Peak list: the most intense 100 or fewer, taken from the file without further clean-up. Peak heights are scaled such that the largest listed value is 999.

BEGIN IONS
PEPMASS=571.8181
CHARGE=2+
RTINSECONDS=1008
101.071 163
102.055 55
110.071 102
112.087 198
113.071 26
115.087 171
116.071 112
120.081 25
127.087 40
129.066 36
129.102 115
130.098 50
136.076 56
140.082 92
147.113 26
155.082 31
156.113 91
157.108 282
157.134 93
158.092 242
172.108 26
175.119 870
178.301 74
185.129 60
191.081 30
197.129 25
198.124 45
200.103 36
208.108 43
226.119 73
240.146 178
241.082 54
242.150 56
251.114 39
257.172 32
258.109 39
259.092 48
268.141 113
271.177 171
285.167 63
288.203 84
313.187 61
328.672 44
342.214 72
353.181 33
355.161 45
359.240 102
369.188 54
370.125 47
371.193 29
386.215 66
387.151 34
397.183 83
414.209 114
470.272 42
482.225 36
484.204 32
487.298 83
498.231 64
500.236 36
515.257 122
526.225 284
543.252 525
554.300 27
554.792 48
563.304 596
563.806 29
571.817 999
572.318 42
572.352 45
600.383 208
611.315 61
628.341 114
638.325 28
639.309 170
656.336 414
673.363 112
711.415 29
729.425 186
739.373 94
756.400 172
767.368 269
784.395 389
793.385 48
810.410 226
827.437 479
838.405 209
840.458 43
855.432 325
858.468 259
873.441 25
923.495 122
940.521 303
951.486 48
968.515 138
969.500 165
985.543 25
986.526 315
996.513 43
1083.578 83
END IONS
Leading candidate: RQEELQALR
Assignment confidence: confident, 99%
Modified residues: none
Mass error: +1.1 ppm
Cleavages seen: 8 of 8
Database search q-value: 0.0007
Residues whose order the peaks leave open: none
Ions assigned: y1 175.119; y2 288.203; y3 359.240; y4 487.298; y5 600.383; y6 729.425; y7 858.468; y8 986.526; b2 285.167; b3 414.209; b4 543.252; b5 656.336; b5++ 328.672; b6 784.395; b7 855.432; b8 968.515; y1-H2O 157.108; y1-NH3 158.092; y2-NH3 271.177; y3-NH3 342.214; y4-NH3 470.272; y6-H2O 711.415; y7-H2O 840.458; y8-NH3 969.500; b2-NH3 268.141; b3-NH3 397.183; b4-NH3 526.225; b5-H2O 638.325; b5-NH3 639.309; b6-NH3 767.368; b7-NH3 838.405; b8-NH3 951.486; a2 257.172; a3 386.215; a4 515.257; a5 628.341; a6 756.400; a7 827.437; a8 940.521; parent-NH3++ 563.304; parent++ 571.817; AL-CO internal 157.134; QA-CO internal 172.108; AL internal 185.129; QA internal 200.103; EE-H2O internal 241.082; LQ internal 242.150; QE internal 258.109; EE internal 259.092; LQA internal 313.187; ELQ-H2O internal 353.181; ELQ internal 371.193; QEE internal 387.151; QEEL internal 500.236; Q immonium 101.071; E immonium 102.055; R-NH3 immonium 112.087; parent-NH3++ M+1 563.806; parent++ M+1 572.318

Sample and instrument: The material is from Scylla paramamosain. The proteins underwent trypsin digestion. Instrument: Orbitrap Fusion Lumos (fragmentation by HCD).